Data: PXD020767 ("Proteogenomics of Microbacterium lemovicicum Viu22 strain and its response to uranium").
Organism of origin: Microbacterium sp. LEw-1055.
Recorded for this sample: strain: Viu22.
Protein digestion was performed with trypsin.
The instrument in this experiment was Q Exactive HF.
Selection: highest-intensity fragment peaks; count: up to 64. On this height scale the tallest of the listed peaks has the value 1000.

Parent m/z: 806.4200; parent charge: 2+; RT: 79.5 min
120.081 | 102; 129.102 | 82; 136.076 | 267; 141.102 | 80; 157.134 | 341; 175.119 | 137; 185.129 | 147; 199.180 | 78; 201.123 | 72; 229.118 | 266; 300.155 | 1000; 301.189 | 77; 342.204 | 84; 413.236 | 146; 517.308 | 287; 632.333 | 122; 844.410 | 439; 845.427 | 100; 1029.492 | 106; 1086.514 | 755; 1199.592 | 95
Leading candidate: ALDLLGGQPDDATLGR
Match confidence: 0.99
Competing matches: none
Elemental formula: C68H114N20O25 | Calculated mass: 1610.8264 Da | Error: -0.6 ppm | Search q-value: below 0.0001
Assigned peaks:
- 157.134: a2
- 175.119: y1
- 185.129: b2
- 201.123: internal LD-28
- 229.118: internal LD
- 300.155: b3
- 342.204: internal LDL
- 413.236: b4
- 517.308: y5
- 632.333: y6
- 844.410: y8
- 1029.492: y10
- 1086.514: y11
- 1199.592: y12